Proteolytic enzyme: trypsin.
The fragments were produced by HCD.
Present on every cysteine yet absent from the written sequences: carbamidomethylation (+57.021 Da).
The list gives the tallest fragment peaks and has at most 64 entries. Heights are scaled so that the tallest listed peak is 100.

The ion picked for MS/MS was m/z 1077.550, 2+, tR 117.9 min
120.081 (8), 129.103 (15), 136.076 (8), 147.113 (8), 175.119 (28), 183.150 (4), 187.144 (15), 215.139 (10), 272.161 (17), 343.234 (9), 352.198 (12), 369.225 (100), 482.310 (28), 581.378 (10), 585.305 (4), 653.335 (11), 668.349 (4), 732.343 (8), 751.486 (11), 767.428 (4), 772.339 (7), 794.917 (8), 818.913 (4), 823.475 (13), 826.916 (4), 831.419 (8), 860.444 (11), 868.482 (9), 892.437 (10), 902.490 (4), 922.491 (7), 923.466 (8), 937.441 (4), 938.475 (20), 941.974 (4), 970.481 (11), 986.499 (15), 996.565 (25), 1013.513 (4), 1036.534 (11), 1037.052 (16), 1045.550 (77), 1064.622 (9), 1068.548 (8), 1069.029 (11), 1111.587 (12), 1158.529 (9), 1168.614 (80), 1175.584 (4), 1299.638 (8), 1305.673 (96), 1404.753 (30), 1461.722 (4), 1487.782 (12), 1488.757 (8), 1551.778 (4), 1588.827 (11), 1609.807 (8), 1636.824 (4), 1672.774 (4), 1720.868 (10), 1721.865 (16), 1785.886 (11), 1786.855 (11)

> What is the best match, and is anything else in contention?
{"TIGVMTM(ox)VHGDNMGLVLPPR": 0.98}

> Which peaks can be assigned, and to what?
| m/z | ion |
|---|---|
| 175.12 | y1 |
| 369.23 | y3 |
| 482.31 | y4 |
| 581.38 | y5 |
| 751.49 | y7 |
| 996.57 | y9 |
| 1111.59 | y10 |
| 1168.61 | y11 |
| 1305.67 | y12 |
| 653.34 | y12(2+) |
| 1404.75 | y13 |
| 1551.78 | y14 |
| 826.92 | y15(2+) |
| 892.44 | y16(2+) |
| 970.48 | y18(2+) |
| 215.14 | b2 |
| 272.16 | b3 |
| 1158.53 | b11 |
| 1672.77 | b16 |
| 1785.89 | b17 |
| 941.97 | b18(2+) |
| 352.20 | y3-17 |
| 1487.78 | y14-64 |
| 1588.83 | y15-64 |
| 794.92 | y15-64(2+) |
| 860.44 | y16-64(2+) |
| 585.31 | b6-18 |
| 732.34 | b7-18 |
| 1721.87 | b17-64 |
| 187.14 | a2 |
| 1045.55 | prec-64(2+) |
| 1068.55 | prec-18(2+) |
| 1069.03 | prec-17(2+) |

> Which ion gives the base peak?
The peak at m/z 369.225 belongs to y3, i.e. the last 3 residues (PPR), charge 1+.